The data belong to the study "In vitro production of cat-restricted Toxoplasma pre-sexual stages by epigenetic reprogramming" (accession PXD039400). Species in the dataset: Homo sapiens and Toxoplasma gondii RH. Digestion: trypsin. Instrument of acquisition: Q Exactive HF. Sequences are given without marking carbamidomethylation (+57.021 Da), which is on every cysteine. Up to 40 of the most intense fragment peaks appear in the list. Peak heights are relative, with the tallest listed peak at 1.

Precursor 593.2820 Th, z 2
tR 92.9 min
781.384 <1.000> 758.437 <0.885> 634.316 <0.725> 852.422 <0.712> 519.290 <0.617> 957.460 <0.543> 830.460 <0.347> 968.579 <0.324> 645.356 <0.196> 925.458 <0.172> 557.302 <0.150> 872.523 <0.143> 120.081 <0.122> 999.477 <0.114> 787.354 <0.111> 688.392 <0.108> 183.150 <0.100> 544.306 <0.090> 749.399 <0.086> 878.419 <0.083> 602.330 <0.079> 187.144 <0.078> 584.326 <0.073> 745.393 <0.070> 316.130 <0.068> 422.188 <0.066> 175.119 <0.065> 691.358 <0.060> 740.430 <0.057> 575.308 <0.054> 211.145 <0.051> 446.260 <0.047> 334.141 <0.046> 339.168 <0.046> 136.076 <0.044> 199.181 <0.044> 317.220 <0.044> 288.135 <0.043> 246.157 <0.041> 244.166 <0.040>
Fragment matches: 175.119 [y1], 519.290 [y5], 634.316 [y6], 781.384 [y7], 852.422 [y8], 334.141 [b3], 316.130 [b3-H2O], 120.081 [imm. F]
Plausible peptides:
1) EGFAFDGSSIR [firm, 99%]
Mods: none
Calculated monoisotopic mass: 1184.5462 Da
Error: +2.7 ppm
Share of listed intensity explained: 43%
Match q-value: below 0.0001
Protein: Lengsin (BN1205_020740, B6KDM7)
Taxon: Toxoplasma gondii
Observed mass: 1184.549 Da
Likely co-fragmented peptide: TLPILTTQAPK, 2+, precursor 591.86. Ions: 244.166 [y2], 544.306 [y5], 645.356 [y6], 758.437 [y7], 968.579 [y9]